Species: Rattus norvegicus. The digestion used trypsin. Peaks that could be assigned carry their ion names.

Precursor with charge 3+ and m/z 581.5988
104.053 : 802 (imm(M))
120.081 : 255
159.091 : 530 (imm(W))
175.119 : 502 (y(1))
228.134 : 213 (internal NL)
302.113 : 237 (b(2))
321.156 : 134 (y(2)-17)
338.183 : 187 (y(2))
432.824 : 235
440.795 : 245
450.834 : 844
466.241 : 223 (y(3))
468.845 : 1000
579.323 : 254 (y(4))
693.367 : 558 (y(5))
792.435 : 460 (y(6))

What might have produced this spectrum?
WDMC(+57.02)NLMVNLQYR
Confidence: confident
Other candidates: nothing close

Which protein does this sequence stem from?
Carboxypeptidase (Ctsa, A6JXC2), residues 372 to 384; it is shared, with other genes numbering 1.

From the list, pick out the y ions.
y1, y2, y3, y4, y5 and y6.